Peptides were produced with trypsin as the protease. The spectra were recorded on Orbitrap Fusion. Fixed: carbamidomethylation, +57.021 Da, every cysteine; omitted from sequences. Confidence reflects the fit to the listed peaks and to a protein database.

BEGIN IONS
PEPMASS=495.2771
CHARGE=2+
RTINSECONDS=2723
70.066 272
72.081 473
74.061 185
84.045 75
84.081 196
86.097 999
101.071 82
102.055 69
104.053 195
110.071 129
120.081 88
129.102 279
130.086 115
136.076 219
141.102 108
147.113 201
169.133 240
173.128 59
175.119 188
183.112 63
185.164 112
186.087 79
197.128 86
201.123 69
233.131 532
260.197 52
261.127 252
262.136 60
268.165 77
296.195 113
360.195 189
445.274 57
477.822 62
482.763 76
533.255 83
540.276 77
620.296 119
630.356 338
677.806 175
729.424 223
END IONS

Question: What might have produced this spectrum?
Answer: M[Oxidation]LVGGAGQIK
Confidence in the match: 99%

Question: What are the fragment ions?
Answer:
147.113 → y1
260.197 → y2
445.274 → y4
630.356 → y7
729.424 → y8
261.127 → b2
360.195 → b3
129.102 → y1-H2O
130.086 → y1-NH3
197.128 → b2-CH4SO
296.195 → b3-CH4SO
233.131 → a2
186.087 → internal GQ
72.081 → immonium V
84.045 → immonium Q-NH3
84.081 → immonium K-NH3
86.097 → immonium L/I
101.071 → immonium Q
104.053 → immonium M